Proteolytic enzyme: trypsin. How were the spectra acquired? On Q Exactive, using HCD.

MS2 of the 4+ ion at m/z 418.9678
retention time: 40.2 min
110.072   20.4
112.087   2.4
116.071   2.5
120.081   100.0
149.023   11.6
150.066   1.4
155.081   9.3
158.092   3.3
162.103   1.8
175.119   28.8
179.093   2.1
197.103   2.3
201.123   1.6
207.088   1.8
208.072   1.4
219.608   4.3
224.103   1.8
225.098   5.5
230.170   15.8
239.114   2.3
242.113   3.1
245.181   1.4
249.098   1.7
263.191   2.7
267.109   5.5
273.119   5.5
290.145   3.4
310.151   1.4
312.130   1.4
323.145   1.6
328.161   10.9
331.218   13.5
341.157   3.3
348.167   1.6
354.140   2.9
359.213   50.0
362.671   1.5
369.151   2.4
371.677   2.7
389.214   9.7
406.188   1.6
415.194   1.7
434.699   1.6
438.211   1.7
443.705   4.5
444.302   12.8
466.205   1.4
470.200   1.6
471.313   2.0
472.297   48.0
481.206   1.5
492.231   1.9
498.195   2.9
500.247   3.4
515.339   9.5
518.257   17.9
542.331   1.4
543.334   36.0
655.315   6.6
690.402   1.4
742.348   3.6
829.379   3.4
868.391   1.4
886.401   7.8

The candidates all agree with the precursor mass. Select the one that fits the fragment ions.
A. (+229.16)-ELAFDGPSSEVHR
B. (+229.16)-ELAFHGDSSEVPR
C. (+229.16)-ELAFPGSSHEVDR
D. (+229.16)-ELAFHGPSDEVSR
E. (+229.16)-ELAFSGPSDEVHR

(C)

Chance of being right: 99%
Labelled peaks: imm. F at 120.08, b1 at 359.21, b2 at 472.30, b3 at 543.33, y1 at 175.12, imm. H at 110.07, y4 at 518.26, whole tag at 230.17, a1 at 331.22, a2 at 444.30, y5++ at 328.16, y3 at 389.21, a3 at 515.34, int. PG at 155.08, y8 at 886.40, y5 at 655.32, int. HE at 267.11, int. SH at 225.10, y2-NH3 at 273.12, y8++ at 443.71, y6 at 742.35, y4-H2O at 500.25, y2 at 290.15, y7 at 829.38, y1-NH3 at 158.09, int. PGS at 242.11, int. SHE at 354.14, y6++ at 371.68, int. GSSH at 369.15, imm. R-NH3 at 112.09, int. SH-CO at 197.10, int. HE-CO at 239.11, y9++ at 492.23, int. SH-H2O at 207.09, int. PGS-H2O at 224.10, int. HE-H2O at 249.10, y7++ at 415.19, y8-H2O++ at 434.70, y7-H2O++ at 406.19, y6-H2O++ at 362.67, int. HEVD at 481.21, y8-H2O at 868.39, int. SSH at 312.13, b4 at 690.40, int. PGSSH at 466.21